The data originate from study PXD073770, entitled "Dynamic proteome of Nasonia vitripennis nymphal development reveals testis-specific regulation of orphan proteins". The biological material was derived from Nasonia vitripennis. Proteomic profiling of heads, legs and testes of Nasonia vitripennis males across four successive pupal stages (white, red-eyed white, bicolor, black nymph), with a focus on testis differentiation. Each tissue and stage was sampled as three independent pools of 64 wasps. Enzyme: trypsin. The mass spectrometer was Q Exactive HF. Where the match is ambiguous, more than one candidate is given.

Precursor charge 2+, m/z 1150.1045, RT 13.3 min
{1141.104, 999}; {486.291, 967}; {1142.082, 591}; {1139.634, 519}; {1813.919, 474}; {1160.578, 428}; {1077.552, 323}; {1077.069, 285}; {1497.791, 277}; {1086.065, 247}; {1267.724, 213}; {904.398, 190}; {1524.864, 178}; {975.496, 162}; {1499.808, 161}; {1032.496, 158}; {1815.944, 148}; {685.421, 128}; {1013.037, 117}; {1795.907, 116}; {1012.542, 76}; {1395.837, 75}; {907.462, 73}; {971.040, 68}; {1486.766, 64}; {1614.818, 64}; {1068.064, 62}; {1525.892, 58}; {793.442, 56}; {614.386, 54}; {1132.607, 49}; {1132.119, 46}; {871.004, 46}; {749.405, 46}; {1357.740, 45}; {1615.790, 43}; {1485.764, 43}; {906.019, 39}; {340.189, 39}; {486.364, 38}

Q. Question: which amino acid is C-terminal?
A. Lysine [K].

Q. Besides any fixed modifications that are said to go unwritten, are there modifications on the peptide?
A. Negative.

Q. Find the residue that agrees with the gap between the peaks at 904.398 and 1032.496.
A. Gap: 128.098 | Match: lysine (K) | Residue mass: 128.095

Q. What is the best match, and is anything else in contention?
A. ETEEASKEKKPVEEAKPLEK
Conf.: secure, 99%
Not ruled out: none

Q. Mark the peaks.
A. 1141.104 precursor-H2O^2; 486.291 y4; 1139.634 y10; 1813.919 b16; 1160.578 b10; 1077.069 b19^2; 1267.724 y11; 904.398 b8; 1524.864 y13; 1032.496 b9; 685.421 y6; 1013.037 b18^2+i; 1795.907 b16-H2O; 1012.542 b18^2; 1395.837 y12; 907.462 b16^2; 1486.766 b13+i; 1614.818 b14; 1068.064 b19-H2O^2; 614.386 y5; 1485.764 b13; 906.019 y16^2; 340.189 int. PLE

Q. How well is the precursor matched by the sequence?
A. The deviation from the calculated m/z of 1150.1050 is -0.4 ppm.

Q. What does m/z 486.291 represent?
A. Ion y4 is the peak at m/z 486.291: the last 4 residues (PLEK), charge 1+.

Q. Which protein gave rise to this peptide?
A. Uncharacterized protein (A0A7M7IMA8), residues 217 to 236.

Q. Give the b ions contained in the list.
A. b8, b9, b10, b13, b14, b16, b18 and b19.